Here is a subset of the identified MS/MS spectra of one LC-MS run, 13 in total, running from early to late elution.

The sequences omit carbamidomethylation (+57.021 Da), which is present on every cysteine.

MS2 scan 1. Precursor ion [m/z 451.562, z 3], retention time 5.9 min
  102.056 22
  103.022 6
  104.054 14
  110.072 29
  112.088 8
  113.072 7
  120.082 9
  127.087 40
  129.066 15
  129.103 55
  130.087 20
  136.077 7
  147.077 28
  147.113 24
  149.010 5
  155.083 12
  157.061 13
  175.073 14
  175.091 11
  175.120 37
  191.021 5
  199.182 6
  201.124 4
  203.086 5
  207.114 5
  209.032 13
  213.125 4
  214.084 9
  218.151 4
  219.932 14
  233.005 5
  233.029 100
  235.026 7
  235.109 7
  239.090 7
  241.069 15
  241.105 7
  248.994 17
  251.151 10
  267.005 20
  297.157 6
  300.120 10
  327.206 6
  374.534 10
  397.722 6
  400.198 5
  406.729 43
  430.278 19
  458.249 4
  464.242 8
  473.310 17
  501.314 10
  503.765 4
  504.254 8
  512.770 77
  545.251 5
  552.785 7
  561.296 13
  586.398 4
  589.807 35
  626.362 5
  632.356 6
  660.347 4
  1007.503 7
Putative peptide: SSGPPDSLHGSRR
Reliability: 0.99
Ions assigned: 512.770 y9^2, 406.729 y7^2, 175.120 y1, 589.807 y11^2, 110.072 imm(H), 147.077 a2, 175.073 b2, 157.061 b2-H2O, 561.296 y10^2, 374.534 y10^3, 300.120 internal-PDS, 214.084 b3-H2O, 464.242 y8^2, 504.254 y9-NH3^2, 112.088 imm(R-NH3), 1007.503 y9-NH3, 552.785 y10-NH3^2, 397.722 y7-H2O^2, 503.765 y9-H2O^2, 458.249 y4-NH3

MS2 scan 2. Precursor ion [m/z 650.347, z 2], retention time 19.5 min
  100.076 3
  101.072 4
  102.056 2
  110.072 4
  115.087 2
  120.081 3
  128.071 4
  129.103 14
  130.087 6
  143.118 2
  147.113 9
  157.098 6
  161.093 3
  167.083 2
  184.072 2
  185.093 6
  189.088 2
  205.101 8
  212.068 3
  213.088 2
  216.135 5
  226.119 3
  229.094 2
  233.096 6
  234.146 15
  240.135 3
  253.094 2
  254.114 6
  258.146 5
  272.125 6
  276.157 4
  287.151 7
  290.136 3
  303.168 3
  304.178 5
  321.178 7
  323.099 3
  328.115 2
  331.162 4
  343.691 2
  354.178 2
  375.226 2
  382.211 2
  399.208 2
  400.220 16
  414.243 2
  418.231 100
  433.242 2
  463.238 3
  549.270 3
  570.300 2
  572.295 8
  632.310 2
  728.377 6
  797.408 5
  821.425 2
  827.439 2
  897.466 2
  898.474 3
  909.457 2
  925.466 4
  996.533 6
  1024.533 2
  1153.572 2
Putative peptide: FRPGNPQQVEK
Reliability: 0.99
Ions assigned: 129.103 y1-H2O, 147.113 y1, 572.295 b5, 287.151 b2-NH3, 130.087 y1-NH3, 258.146 y2-H2O, 304.178 b2, 797.408 b7, 925.466 b8, 101.072 imm(Q), 276.157 y2, 463.238 b8^2, 120.081 imm(F), 375.226 y3, 102.056 imm(E), 399.208 b7^2, 1153.572 b10, 1024.533 b9, 897.466 a8

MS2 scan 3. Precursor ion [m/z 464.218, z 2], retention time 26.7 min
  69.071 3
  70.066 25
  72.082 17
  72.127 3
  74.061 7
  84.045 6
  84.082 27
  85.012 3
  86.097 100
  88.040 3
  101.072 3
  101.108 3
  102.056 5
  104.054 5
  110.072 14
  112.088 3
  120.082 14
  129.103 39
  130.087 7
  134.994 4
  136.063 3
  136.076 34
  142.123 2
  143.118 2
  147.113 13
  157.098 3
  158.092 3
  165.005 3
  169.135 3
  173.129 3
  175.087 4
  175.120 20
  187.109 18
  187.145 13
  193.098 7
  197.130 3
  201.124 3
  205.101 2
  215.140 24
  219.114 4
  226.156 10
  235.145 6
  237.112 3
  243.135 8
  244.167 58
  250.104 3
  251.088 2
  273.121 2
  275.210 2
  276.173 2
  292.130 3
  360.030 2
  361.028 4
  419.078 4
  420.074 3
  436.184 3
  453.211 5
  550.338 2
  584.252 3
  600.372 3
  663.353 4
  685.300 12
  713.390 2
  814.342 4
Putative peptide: IETMYDR
Reliability: 0.99
Ions assigned: 86.097 imm(L/I), 136.076 imm(Y), 215.140 a2, 175.120 y1, 685.300 y5, 243.135 b2, 74.061 imm(T), 84.045 imm(E-H2O), 104.054 imm(M), 102.056 imm(E), 453.211 y3, 814.342 y6, 584.252 y4, 158.092 y1-NH3, 436.184 y3-NH3, 88.040 imm(D), 112.088 imm(R-NH3), 273.121 y2-NH3

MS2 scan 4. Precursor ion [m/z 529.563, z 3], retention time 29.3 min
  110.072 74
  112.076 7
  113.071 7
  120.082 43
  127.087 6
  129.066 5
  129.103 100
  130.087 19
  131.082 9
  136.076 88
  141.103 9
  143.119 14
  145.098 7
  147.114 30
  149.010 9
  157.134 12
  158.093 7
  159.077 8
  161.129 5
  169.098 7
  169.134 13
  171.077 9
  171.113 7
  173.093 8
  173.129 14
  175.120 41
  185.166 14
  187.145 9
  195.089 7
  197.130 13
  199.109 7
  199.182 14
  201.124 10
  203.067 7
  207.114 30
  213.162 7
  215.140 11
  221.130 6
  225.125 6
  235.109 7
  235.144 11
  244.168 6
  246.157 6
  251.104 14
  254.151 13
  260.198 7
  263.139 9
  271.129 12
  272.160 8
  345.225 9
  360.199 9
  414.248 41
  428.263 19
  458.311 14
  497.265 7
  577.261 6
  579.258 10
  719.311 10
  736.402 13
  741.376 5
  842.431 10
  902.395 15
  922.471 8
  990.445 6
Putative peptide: AYSDTFGSTCHGAGR
Reliability: 0.90
Ions assigned: 136.076 imm(Y), 110.072 imm(H), 120.082 imm(F), 175.120 y1, 207.114 a2, 902.395 y9, 360.199 y4, 235.109 b2, 497.265 y5, 158.093 y1-NH3

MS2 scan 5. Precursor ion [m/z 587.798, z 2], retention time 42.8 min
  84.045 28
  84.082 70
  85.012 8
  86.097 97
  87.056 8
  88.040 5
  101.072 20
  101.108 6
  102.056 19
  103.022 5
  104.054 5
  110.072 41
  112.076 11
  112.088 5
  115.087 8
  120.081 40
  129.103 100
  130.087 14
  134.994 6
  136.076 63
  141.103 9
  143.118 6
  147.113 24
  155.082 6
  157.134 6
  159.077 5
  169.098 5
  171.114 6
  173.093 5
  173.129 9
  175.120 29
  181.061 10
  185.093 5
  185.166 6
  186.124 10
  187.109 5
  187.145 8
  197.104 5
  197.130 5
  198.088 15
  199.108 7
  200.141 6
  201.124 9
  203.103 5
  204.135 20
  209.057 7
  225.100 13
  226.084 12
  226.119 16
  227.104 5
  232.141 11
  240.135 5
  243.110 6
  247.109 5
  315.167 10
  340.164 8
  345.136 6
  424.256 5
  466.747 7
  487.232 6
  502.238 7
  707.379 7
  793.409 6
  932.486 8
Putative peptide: QNPQNFLEGK
Reliability: 0.99
Ions assigned: 129.103 y1-H2O, 86.097 imm(L/I), 84.082 imm(K-NH3), 120.081 imm(F), 84.045 imm(E-H2O), 147.113 y1, 204.135 y2, 101.072 a1, 102.056 imm(E), 130.087 y1-NH3, 225.100 b2-H2O, 226.084 b2-NH3, 315.167 y3-H2O, 186.124 y2-H2O, 340.164 b3, 932.486 y8, 87.056 imm(N), 707.379 y6, 466.747 y8^2, 487.232 internal-PQNF, 243.110 b2, 101.108 imm(K), 187.109 y2-NH3

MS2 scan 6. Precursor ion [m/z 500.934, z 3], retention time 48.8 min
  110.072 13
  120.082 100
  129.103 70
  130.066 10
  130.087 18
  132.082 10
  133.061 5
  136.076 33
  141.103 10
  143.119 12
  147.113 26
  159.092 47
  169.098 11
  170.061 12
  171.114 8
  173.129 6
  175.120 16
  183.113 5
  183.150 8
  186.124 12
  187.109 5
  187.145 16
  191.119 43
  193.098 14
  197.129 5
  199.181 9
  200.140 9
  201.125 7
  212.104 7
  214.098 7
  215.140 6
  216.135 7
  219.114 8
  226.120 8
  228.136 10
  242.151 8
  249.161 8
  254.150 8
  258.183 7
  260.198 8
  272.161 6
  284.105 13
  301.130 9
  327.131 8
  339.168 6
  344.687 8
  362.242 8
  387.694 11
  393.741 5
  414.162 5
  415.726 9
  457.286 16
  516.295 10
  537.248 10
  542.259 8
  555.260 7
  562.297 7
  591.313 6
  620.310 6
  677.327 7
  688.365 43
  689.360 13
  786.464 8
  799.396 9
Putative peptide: WNLGTLQPNDSKK
Reliability: 0.90
Ions assigned: 129.103 y1-H2O, 159.092 imm(W), 688.365 y6, 147.113 y1, 130.087 y1-NH3, 284.105 b2-NH3, 301.130 b2, 799.396 y7-NH3, 362.242 y3, 344.687 y6^2, 542.259 internal-PNDSK, 254.150 internal-LGT-H2O, 327.131 internal-PND, 555.260 b5-NH3, 258.183 y2-NH3, 591.313 y5, 272.161 internal-LGT, 414.162 internal-PNDS

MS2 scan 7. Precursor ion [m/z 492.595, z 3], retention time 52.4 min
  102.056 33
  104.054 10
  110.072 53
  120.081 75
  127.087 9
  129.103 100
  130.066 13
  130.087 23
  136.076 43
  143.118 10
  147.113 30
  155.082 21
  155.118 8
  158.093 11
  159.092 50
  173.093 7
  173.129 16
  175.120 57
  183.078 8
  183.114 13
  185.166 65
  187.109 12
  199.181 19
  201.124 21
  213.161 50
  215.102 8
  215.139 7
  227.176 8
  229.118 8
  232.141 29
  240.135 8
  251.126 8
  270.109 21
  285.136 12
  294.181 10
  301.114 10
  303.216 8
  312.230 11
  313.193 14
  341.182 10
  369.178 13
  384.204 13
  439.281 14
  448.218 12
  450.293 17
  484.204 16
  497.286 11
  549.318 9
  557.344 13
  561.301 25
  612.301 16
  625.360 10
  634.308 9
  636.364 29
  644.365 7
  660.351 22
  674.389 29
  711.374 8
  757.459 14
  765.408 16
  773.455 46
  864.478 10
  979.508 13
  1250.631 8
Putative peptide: KPGDVDVEWFKR
Reliability: 0.99
Ions assigned: 120.081 imm(F), 175.120 y1, 159.092 imm(W), 102.056 imm(E), 636.364 y4, 270.109 internal-PGD, 484.204 internal-PGDVD, 612.301 b6, 765.408 y5, 979.508 y7, 369.178 internal-PGDV, 158.093 y1-NH3, 864.478 y6, 303.216 y2, 1250.631 y10, 711.374 b7, 240.135 b5-H2O^2

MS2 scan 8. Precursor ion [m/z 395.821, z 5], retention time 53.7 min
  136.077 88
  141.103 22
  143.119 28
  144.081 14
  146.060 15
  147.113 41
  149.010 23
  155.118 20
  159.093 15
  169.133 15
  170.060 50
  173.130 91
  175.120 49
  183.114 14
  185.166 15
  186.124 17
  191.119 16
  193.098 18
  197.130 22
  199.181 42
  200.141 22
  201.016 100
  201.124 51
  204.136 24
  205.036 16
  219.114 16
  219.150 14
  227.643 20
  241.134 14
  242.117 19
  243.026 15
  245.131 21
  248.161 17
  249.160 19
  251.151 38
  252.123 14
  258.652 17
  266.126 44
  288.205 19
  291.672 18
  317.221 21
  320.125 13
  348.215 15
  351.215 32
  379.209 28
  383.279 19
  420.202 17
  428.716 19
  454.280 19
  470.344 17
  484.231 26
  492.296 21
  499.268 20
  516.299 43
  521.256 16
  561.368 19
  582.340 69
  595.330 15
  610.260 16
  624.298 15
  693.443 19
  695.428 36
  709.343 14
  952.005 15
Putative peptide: TKDLHEDQLSILGAHIGK
Reliability: 0.99
Ions assigned: 582.340 y6, 147.113 y1, 695.428 y7, 484.231 b8^2, 204.136 y2, 317.221 y3, 227.643 y4^2, 454.280 y4, 291.672 y6^2, 420.202 b7^2, 186.124 y2-H2O, 595.330 b5, 348.215 y7^2

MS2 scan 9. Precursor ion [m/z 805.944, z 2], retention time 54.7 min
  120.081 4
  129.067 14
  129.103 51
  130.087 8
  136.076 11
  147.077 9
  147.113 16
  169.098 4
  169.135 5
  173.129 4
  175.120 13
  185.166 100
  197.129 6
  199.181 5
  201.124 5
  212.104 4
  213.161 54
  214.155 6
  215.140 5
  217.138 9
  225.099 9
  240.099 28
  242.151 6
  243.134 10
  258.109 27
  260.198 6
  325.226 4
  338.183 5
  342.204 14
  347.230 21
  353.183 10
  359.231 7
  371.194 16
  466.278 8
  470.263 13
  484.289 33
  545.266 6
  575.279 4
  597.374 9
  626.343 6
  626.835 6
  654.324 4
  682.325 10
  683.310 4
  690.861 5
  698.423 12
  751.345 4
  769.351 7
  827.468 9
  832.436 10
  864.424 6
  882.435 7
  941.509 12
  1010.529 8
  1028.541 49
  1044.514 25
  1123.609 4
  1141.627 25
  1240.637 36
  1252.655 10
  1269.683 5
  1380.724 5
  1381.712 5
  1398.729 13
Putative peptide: VIEQLSNETLHSLK
Reliability: 0.99
Ions assigned: 185.166 a2, 213.161 b2, 129.103 y1-H2O, 1028.541 y9, 484.289 y4, 240.099 internal-EQ-H2O, 258.109 internal-EQ, 1141.627 y10, 347.230 y3, 371.194 internal-IEQ, 147.113 y1, 342.204 b3, 1398.729 y12, 470.263 b4, 698.423 y6, 941.509 y8, 1252.655 y11-NH3, 243.134 internal-IE, 353.183 internal-IEQ-H2O, 225.099 internal-HS, 597.374 y5, 827.468 y7, 466.278 y4-H2O, 130.087 y1-NH3, 1010.529 y9-H2O, 260.198 y2, 626.343 y11-H2O^2, 214.155 internal-QL-CO, 197.129 internal-TL-H2O, 626.835 y11-NH3^2, 242.151 internal-QL, 1381.712 y12-NH3, 215.140 internal-TL, 201.124 internal-LS, 1269.683 y11, 1380.724 y12-H2O, 690.861 y12-H2O^2, 338.183 internal-LHS, 173.129 internal-LS-CO, 1123.609 y10-H2O

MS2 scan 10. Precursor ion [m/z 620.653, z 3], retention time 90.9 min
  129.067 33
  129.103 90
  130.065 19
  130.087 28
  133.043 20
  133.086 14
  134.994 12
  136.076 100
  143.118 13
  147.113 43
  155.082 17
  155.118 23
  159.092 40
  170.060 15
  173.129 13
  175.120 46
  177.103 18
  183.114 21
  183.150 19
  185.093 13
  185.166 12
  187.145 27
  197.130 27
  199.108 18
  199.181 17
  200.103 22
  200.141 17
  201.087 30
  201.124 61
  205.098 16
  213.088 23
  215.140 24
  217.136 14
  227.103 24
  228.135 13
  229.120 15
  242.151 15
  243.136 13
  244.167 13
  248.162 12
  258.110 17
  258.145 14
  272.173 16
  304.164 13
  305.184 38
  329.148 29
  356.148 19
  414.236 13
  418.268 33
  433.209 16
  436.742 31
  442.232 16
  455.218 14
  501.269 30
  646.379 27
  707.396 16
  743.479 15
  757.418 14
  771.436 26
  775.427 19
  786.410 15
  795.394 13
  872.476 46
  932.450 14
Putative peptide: AGAEILGFDNPEEVIGTK
Reliability: 0.99
Ions assigned: 129.103 y1-H2O, 201.124 y4-NH3^2, 872.476 y8, 147.113 y1, 305.184 y3, 129.067 b2, 418.268 y4, 436.742 y8^2, 329.148 b4, 130.087 y1-NH3, 646.379 y6, 200.103 b3, 356.148 internal-PEE, 775.427 y7, 258.110 internal-GAE, 433.209 internal-LGFD, 442.232 b5, 757.418 y7-H2O, 455.218 internal-PEEV, 414.236 a5, 248.162 y2

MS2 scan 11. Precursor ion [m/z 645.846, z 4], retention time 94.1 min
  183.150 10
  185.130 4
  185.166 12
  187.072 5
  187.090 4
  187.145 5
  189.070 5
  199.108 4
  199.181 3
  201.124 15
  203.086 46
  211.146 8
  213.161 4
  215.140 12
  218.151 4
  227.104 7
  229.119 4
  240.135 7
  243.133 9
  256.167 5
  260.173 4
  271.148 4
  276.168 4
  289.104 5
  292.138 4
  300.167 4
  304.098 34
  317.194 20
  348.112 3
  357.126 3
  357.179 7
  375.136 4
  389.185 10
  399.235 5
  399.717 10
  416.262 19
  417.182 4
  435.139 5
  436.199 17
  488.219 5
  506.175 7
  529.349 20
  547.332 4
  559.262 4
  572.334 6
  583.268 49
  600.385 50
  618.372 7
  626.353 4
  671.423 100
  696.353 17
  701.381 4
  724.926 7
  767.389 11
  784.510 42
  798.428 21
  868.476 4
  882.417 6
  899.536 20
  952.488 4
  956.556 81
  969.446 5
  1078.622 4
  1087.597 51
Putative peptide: LEKPGETIKPILEYSDALFCTR
Reliability: 0.90
Ions assigned: 583.268 y4, 696.353 y5, 436.199 y3, 215.140 a2, 767.389 y6, 243.133 b2, 724.926 b13^2, 882.417 y7, 969.446 y8, 276.168 y2, 868.476 b8, 292.138 y4^2

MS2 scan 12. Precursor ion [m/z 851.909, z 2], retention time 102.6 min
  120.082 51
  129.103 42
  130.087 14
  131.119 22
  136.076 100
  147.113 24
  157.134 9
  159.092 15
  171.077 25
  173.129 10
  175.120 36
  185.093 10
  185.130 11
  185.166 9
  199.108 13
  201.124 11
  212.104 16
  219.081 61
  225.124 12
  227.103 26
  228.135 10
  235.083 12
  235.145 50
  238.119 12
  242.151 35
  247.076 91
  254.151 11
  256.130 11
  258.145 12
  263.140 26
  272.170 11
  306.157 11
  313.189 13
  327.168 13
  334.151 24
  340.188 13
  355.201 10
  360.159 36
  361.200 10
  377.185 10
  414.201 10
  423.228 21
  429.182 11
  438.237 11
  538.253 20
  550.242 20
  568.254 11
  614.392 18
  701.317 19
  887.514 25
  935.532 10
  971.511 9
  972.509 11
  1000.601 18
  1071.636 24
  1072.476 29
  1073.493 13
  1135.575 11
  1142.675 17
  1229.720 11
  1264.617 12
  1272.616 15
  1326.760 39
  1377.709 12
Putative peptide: DMLASIGSNLYDFEK
Reliability: 0.99
Ions assigned: 136.076 imm(Y), 247.076 b2, 219.081 a2, 120.082 imm(F), 129.103 y1-H2O, 360.159 b3, 147.113 y1, 423.228 y3, 538.253 y4, 701.317 y5, 1272.616 y11, 130.087 y1-NH3, 258.145 y2-H2O
Probably co-isolated: YVNPSAAINSLLVWR (2+), giving 175.120 y1, 263.140 b2, 361.200 y2, 377.185 b3, 887.514 y7, 1000.601 y8, 1071.636 y9, 1142.675 y10, 1326.760 y12

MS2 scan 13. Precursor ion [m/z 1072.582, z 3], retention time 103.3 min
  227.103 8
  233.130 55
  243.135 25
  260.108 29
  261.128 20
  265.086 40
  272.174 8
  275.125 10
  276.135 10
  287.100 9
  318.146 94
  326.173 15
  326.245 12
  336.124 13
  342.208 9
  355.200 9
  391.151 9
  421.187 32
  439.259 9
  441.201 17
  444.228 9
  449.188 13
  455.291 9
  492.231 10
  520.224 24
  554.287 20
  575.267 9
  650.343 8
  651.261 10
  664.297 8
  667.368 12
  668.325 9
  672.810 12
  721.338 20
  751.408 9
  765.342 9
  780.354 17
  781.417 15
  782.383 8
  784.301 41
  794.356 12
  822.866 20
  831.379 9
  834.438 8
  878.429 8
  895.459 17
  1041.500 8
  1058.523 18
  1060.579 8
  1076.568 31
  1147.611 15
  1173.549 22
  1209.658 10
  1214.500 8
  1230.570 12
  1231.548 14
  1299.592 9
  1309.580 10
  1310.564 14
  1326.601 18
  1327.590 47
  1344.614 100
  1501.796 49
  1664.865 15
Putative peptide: VLLETNQGEIVLELYPEKAPETVENFLK
Reliability: 0.90
Ions assigned: 1501.796 y13, 1076.568 y9, 1664.865 y14, 1147.611 y10, 781.417 b7-NH3, 326.245 b3, 1209.658 y21^2, 751.408 y13^2, 455.291 b4, 650.343 y5

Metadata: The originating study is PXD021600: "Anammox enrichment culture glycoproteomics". The study's record names Candidatus Kuenenia stuttgartensis and Candidatus Brocadia sapporoensis. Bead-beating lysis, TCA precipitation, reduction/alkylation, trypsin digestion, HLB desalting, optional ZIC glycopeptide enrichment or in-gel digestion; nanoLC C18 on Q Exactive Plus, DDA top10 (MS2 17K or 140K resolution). Experimental condition: material: enrichment culture biomass. Proteins were digested with trypsin. How were the ions fragmented? By HCD.